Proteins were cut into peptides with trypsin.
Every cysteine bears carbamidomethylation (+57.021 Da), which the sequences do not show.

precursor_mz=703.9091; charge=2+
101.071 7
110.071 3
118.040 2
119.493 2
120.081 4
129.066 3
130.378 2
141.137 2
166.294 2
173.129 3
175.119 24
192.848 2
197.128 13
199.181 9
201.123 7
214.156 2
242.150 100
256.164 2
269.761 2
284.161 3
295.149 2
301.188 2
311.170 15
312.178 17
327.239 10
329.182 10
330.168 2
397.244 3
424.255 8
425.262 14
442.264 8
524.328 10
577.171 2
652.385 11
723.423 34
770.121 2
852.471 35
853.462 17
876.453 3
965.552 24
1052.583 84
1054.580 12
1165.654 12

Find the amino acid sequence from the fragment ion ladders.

Precursor (2+) at m/z 703.9091: neutral mass 1405.804 Da.

y-ion series, C-terminus onward, starting at 19.018 (water plus a proton):
y1 175.119: +156.101 = R
y2 312.178: +137.059 = H
y3 425.262: +113.084 = L/I
y4 524.328: +99.066 = V
y5 652.385: +128.057 = Q
y6 723.423: +71.038 = A
y7 852.471: +129.048 = E
y8 965.552: +113.081 = L/I
y9 1052.583: +87.031 = S
y10 1165.654: +113.071 = L/I
MH+ - last y ion: 241.16 = a gap consistent with L/I + Q

b ladder, read from the N-terminal end, beginning with a proton (1.007):
b? 129.066: +128.059 = a gap consistent with Q, or A + G
b? 242.150: +113.084 = L/I
b? 442.264: +200.114 = a gap consistent with L/I + S, or T + V

From these steps alone: (128.059 Da)LLSLEAQVLHR. L is written for L/I.

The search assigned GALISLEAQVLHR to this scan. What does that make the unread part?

The gap of 128.059 is GA, calculated 128.059.
Calculated mass 1405.804 Da; observed 1405.804 Da.

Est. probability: 99%
Marked peaks:
- a2, 101.071
- H immonium, 110.071
- b2, 129.066
- internal IS-CO, 173.129
- y1, 175.119
- internal IS, 201.123
- a3, 214.156
- b3, 242.150
- y2-NH3, 295.149
- y2, 312.178
- internal SLE, 330.168
- b5-H2O, 424.255
- y3, 425.262
- b5, 442.264
- y4, 524.328
- y5, 652.385
- y6, 723.423
- y7, 852.471
- y8, 965.552
- y9, 1052.583
- y10, 1165.654